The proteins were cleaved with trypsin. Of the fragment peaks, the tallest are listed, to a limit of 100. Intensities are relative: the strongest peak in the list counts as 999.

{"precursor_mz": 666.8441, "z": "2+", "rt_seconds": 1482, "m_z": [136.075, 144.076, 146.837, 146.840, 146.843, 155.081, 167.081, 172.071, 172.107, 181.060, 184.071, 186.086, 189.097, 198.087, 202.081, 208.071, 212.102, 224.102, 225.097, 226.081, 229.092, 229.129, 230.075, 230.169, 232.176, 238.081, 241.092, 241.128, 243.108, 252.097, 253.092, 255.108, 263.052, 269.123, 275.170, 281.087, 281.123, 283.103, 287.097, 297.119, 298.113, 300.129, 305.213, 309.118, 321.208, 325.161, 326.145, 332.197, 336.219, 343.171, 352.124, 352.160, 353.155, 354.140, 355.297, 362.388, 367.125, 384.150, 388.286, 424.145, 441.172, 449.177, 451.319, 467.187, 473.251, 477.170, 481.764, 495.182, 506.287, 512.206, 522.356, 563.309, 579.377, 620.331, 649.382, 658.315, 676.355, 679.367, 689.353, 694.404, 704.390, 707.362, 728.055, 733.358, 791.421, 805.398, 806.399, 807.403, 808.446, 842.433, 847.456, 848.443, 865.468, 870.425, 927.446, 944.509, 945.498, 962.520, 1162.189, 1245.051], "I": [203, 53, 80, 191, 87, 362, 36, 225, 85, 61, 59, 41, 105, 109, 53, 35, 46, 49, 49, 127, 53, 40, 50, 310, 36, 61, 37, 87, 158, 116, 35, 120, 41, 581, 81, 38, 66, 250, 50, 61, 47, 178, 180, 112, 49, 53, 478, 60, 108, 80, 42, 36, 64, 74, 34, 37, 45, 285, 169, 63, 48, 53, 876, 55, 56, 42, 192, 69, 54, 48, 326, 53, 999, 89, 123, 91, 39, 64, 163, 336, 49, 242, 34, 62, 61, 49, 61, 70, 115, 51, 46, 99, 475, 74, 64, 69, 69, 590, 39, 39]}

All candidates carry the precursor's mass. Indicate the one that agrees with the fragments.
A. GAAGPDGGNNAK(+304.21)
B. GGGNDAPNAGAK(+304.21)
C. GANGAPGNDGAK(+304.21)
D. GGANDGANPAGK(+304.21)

C (GANGAPGNDGAK(+304.21)).

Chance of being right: 99%
Matched peaks:
y(1) +K(+304.21) 451.319
y(2) +A 522.356
y(3) +G 579.377
y(4) +D 694.404
y(5) +N 808.446
y(6) +G 865.468
y(7) +P 962.520
y(7)²⁺ 481.764
b(3) +GAN 243.108
b(4) +G 300.129
y(5)-NH3 791.421
y(6)-H2O 847.456
y(6)-NH3 848.443
y(7)-H2O 944.509
y(7)-NH3 945.498
y(7)-NH3²⁺ 473.251
b(3)-H2O 225.097
b(3)-NH3 226.081
b(4)-NH3 283.103
b(5)-H2O 353.155
b(5)-NH3 354.140
int. NG-CO 144.076
int. PG 155.081
int. NG 172.071
int. AN 186.086
int. ND-CO 202.081
int. ND 230.075
int. PGN 269.123
int. GND 287.097
int. PGND 384.150
int. PGNDG 441.172
int. PGNDGA 512.206
whole tag 305.213